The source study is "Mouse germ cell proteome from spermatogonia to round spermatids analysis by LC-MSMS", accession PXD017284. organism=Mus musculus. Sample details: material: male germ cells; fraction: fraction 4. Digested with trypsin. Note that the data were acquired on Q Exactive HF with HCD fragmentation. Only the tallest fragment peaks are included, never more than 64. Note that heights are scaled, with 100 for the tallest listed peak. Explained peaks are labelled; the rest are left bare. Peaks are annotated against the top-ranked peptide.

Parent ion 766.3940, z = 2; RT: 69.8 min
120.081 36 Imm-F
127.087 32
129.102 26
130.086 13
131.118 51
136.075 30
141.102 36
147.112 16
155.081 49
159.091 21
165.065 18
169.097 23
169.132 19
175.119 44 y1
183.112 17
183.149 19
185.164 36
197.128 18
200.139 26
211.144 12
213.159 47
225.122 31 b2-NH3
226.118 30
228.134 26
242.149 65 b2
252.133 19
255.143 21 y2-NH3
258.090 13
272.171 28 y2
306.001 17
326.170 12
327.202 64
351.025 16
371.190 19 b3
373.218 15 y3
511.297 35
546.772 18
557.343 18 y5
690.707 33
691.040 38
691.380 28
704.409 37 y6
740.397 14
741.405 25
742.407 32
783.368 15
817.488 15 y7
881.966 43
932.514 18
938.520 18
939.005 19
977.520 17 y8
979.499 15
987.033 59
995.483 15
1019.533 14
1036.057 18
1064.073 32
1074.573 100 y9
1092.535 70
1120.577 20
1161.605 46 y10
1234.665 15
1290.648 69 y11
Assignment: LQESPC(+57.02)IFALTPR
Estimated confidence: almost certain, 99%
Formula: C68H110N18O20S | Precursor mass error: -8.5 ppm | Explained intensity: 30% | Backbone bonds with an ion: 10 of 12 | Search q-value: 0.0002 | Organism: Mus musculus | Precursor neutral mass: 1530.773 Da